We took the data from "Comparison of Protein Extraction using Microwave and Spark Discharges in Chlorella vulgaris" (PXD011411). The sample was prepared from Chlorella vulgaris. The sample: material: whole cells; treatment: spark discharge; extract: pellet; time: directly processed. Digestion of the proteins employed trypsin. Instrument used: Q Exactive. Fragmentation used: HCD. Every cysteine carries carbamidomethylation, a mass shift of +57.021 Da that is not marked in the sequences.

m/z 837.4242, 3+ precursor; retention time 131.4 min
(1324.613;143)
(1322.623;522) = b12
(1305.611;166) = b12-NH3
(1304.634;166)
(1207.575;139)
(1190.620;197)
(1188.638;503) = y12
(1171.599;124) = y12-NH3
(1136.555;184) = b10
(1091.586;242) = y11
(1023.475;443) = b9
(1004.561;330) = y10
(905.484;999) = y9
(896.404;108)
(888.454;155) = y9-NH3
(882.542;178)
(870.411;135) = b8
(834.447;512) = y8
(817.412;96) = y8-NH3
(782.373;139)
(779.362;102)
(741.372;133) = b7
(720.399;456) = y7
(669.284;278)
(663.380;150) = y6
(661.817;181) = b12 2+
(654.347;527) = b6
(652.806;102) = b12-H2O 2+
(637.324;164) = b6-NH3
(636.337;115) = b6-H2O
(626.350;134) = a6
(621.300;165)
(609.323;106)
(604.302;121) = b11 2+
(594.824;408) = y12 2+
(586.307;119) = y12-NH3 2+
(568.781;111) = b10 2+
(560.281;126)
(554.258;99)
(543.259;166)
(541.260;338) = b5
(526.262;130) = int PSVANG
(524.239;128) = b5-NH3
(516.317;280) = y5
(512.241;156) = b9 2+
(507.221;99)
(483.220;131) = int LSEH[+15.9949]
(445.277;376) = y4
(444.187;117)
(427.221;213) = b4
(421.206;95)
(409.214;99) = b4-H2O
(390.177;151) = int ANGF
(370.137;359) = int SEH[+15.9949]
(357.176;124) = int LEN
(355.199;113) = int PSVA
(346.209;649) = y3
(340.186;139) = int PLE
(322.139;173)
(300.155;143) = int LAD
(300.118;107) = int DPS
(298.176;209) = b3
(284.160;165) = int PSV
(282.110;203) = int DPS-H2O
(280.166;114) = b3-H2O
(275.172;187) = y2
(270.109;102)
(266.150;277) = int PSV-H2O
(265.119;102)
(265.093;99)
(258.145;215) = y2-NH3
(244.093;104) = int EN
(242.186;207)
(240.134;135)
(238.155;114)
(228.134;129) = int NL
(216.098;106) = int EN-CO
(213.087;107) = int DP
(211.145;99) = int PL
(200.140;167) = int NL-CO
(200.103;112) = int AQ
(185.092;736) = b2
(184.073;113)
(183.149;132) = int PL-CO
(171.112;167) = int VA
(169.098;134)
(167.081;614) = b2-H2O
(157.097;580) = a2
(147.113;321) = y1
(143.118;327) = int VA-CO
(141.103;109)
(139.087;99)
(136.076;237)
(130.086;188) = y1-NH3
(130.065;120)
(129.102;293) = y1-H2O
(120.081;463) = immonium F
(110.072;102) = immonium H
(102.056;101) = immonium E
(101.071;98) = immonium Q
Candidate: SPLENLSEH[+15.9949]LADPSVANGFAVAQK [85%]; other [15%]
Error: +2.3 ppm; Share of listed intensity explained: 80%; Backbone bonds with an ion: 22 of 23; Source protein: Chlorophyll a-b binding protein, chloroplastic (D9Q98_002614, A0A9D4YZI8); Protein positions: 224-247; Taxon: Chlorella vulgaris; Order not fixed by the main ion series: S1-P2